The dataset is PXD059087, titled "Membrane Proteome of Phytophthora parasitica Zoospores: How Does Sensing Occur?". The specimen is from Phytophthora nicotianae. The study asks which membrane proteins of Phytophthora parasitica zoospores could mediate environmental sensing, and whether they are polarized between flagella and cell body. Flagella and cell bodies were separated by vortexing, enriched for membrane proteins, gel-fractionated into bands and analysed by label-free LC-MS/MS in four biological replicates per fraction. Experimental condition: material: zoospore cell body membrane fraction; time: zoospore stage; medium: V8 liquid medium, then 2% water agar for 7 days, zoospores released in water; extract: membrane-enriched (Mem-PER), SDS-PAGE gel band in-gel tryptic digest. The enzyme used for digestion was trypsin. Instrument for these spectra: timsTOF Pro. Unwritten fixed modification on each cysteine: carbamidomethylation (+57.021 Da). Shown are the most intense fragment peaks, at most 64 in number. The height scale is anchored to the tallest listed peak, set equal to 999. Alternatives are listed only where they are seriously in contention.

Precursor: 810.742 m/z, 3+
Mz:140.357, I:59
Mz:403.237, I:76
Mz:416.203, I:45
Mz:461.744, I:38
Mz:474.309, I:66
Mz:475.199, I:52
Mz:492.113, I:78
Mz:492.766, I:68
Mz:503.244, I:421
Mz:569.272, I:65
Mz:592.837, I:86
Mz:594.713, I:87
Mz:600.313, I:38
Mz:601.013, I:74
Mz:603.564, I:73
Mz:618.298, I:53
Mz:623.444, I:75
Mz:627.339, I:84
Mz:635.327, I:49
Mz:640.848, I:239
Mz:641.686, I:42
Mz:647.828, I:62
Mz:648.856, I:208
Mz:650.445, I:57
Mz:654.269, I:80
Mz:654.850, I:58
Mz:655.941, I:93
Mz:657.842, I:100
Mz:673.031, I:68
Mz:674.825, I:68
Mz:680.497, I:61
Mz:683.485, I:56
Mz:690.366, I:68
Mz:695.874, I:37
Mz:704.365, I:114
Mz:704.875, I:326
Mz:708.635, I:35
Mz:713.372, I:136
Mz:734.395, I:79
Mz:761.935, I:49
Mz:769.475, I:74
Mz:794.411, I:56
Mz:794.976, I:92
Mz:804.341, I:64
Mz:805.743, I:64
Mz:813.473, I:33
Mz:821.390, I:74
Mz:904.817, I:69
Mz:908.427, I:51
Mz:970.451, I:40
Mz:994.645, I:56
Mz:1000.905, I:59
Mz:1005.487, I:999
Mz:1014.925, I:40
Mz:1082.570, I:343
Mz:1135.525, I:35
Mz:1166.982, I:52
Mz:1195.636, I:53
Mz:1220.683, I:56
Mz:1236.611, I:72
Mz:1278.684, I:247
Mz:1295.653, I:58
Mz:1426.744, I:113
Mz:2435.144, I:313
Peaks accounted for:
- y9, 821.390
- y10, 908.427
- y11, 1005.487
- y11(2+), 503.244
- y13(2+), 618.298
- y14(2+), 674.825
- b11, 1082.570
- b12, 1195.636
- b13(2+), 648.856
- b14(2+), 713.372
- b7-H2O, 704.365
- b13-H2O, 1278.684
ID: LATGEHIAAFALTEPSSGSDAGSIK (prob. 0.90)
Elemental formula: C105H168N28O38; Observed mass: 2429.204 Da; Order not shown by the fragments: L1-A11, S17-K25